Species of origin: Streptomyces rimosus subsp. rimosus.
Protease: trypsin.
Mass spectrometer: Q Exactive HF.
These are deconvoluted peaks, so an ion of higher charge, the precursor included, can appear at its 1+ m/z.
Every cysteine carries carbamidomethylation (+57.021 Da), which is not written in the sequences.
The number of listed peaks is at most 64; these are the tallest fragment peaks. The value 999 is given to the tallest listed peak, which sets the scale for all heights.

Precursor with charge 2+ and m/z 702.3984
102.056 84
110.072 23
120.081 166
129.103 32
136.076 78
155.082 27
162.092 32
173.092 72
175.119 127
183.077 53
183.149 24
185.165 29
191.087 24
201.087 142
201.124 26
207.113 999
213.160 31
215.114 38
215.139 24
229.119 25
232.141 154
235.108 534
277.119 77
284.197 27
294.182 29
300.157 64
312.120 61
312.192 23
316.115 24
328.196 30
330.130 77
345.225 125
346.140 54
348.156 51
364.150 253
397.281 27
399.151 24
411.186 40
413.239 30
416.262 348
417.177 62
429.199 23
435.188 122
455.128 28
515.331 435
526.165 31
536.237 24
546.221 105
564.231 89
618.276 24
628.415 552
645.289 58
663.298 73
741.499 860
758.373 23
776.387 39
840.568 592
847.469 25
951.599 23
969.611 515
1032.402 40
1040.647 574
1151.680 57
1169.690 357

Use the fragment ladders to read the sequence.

The 2+ precursor ion, m/z 702.3984, has neutral mass 1402.782 Da.

For the y series, read from the C-terminus and start from water plus a proton (19.018):
y1 175.119: +156.101 = R
y2 232.141: +57.022 = G
y3 345.225: +113.084 = L/I
y4 416.262: +71.037 = A
y5 515.331: +99.069 = V
y6 628.415: +113.084 = L/I
y7 741.499: +113.084 = L/I
y8 840.568: +99.069 = V
y9 969.611: +129.043 = E
y10 1040.647: +71.036 = A
y11 1169.690: +129.043 = E
Step from the final y ion to the whole peptide (MH+): 234.10 = tentatively A + Y, or F + S, or H + P, order unknown

b ladder from the N-terminus, baseline proton = 1.007:
b2 235.108: +234.101 = tentatively A + Y, or F + S, or H + P, order unknown
b3 364.150: +129.042 = E
b4 435.188: +71.038 = A
b5 564.231: +129.043 = E
b6 663.298: +99.067 = V
b7 776.387: +113.089 = L/I

Reading, N- to C-terminus: {234.101}EAEVLLVALGR (unresolved stretches are given as masses). L is written for L/I.

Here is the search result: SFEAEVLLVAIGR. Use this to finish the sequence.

SF weighs 234.100, for the gap of 234.101.
Calculated mass 1402.782 Da; observed 1402.782 Da.

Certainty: near certain, 99%
Fragment annotation:
y1: 175.119
y2: 232.141
y3: 345.225
y4: 416.262
y5: 515.331
y6: 628.415
y7: 741.499
y8: 840.568
y9: 969.611
y10: 1040.647
y11: 1169.690
b2: 235.108
b3: 364.150
b4: 435.188
b5: 564.231
b6: 663.298
b7: 776.387
y2-NH3: 215.114
y3-NH3: 328.196
y9-H2O: 951.599
y11-H2O: 1151.680
b3-H2O: 346.140
b4-H2O: 417.177
b5-H2O: 546.221
b6-H2O: 645.289
b7-H2O: 758.373
a2: 207.113
a5: 536.237
EA-CO internal: 173.092
EA-H2O internal: 183.077
VL-CO internal: 185.165
EA internal: 201.087
EV-CO internal: 201.124
VL internal: 213.160
EV internal: 229.119
FE internal: 277.119
LVA internal: 284.197
AEV internal: 300.157
EAE-H2O internal: 312.120
EAE internal: 330.130
FEA internal: 348.156
LLVA internal: 397.281
AEVL internal: 413.239
EAEV internal: 429.199
imm(E): 102.056
imm(F): 120.081